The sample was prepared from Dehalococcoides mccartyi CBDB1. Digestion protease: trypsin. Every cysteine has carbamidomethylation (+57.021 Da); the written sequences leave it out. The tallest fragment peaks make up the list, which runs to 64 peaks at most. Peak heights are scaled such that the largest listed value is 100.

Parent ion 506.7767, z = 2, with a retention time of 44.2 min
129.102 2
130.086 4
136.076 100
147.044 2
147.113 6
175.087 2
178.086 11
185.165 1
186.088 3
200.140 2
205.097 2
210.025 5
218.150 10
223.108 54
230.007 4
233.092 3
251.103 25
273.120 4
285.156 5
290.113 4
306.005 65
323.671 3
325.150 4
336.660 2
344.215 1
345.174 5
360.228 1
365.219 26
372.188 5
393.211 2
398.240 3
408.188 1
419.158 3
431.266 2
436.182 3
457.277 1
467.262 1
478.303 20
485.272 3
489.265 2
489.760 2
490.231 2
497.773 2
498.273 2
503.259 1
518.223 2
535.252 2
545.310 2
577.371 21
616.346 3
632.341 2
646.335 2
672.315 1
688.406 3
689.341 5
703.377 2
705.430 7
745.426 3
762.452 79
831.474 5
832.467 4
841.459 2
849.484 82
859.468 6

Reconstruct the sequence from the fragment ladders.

The precursor ion (m/z 506.7767, charge 2+) has a neutral mass of 1011.539 Da.

y-ion ladder, read starting at the C-terminus, from H2O plus a proton (19.018):
y1 147.113: +128.095 = K
y2 218.150: +71.037 = A
y3 365.219: +147.069 = F
y4 478.303: +113.084 = L/I
y5 577.371: +99.068 = V
y6 705.430: +128.059 = Q
y7 762.452: +57.022 = G
y8 849.484: +87.032 = S
What remains between the final y ion and the whole peptide (MH+)? 163.06 = Y

Starting from a proton (1.007), the b series reads from the N-terminus:
b2 251.103: +250.096 = perhaps S + Y (order unknown)
b4 436.182: +185.079 = perhaps A + N, or G + Q (order unknown)
b5 535.252: +99.070 = V

Peptide: YSGQVIFAK | calculated mass: 1011.539 Da. The ladders do not distinguish L from I.

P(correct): 0.99
Peak labels:
136.076 imm Y
849.484 y8
762.452 y7
223.108 a2
365.219 y3
251.103 b2
577.371 y5
478.303 y4
218.150 y2
705.430 y6
147.113 y1
831.474 y8-18
372.188 internal-SGQV
285.156 internal-GQV
273.120 internal-SGQ
130.086 y1-17
290.113 b3-18
688.406 y6-17
186.088 internal-GQ
233.092 b2-18
398.240 internal-GQVI
436.182 b4
745.426 y7-17
419.158 b4-17
129.102 y1-18
518.223 b5-17
498.273 prec-18^2+i
535.252 b5
497.773 prec-18^2
200.140 y2-18
431.266 internal-VIFA
360.228 internal-VIF
408.188 a4